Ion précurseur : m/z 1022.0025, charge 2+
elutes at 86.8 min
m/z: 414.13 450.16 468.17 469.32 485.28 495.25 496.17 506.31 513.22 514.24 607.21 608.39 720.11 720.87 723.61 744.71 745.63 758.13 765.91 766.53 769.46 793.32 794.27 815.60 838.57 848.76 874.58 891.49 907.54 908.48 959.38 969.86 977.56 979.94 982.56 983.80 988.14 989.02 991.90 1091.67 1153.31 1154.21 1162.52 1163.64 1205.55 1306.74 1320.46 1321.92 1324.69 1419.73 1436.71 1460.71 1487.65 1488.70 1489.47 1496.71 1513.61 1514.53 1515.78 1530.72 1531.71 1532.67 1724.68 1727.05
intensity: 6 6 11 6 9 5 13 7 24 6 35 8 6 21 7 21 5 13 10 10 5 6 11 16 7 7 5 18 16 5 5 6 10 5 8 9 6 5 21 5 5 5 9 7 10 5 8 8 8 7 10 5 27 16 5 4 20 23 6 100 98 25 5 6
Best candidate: ADLNVPLDDAQK(carb)ITDDTR (40%)
Neutral mass: 2041.990 Da
Annotation:
414.13,b4
485.28,a5
495.25,b5-H2O
496.17,b5-NH3
506.31,y4
513.22,b5
514.24,b5 M+1
607.21,y5
608.39,y5 M+1
765.91,y13++
769.46,b14++
815.60,y14++
838.57,b8
891.49,y7
977.56,y17-H2O++
1205.55,y10
1306.74,b12-NH3
1320.46,y11
1419.73,b13-NH3
1436.71,b13
1513.61,y13-NH3
1514.53,y13-NH3 M+1
1530.72,y13
1531.71,y13 M+1

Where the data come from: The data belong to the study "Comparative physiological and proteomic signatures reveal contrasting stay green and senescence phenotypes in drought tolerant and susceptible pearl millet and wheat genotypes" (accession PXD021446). The study's record names Triticum aestivum and [Pennisetum] glaucum subsp. monodii. The proteins underwent trypsin digestion. Acquisition details: instrument LTQ Orbitrap Elite, fragmentation CID. The fragment scans are low resolution (about ±0.5 m/z).